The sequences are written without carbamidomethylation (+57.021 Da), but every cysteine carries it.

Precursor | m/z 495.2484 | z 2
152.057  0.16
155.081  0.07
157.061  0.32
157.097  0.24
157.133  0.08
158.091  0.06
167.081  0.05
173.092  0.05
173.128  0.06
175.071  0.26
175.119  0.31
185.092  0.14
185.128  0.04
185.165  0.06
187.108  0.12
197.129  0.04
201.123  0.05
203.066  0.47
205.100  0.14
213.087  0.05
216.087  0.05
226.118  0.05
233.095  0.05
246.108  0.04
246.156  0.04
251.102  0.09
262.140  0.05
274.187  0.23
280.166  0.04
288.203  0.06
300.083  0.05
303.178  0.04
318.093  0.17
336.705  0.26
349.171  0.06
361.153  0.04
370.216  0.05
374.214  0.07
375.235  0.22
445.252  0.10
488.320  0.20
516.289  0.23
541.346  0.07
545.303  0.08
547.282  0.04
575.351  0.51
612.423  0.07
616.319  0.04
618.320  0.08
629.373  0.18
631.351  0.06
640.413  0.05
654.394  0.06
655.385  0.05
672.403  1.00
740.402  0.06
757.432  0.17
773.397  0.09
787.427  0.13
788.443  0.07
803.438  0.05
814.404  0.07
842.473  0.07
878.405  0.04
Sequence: SDDPSLTVR (99%)
Elemental formula: C40H68N12O17
Mass error: -0.3 ppm
Intensity explained: 56%
Taxon: Ruegeria pomeroyi
Neutral mass: 988.482 Da
Stretches of unproven order: S1-D2
Peak labels:
int. PS-CO	157.097
y1-NH3	158.091
int. PS-H2O	167.081
int. SL-CO	173.128
a2	175.071
y1	175.119
int. PS	185.092
int. SL	201.123
b2	203.066
int. DP	213.087
y2	274.187
b3-H2O	300.083
b3	318.093
y6^2	336.705
y3	375.235
y4	488.320
y5	575.351
y6-H2O	654.394
y6	672.403
y7	787.427

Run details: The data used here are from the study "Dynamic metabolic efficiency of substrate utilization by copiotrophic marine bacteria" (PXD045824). The study covers Alteromonas macleodii and Ruegeria pomeroyi DSS-3. Enzymatic digestion was performed using trypsin. Data were collected on Orbitrap Fusion.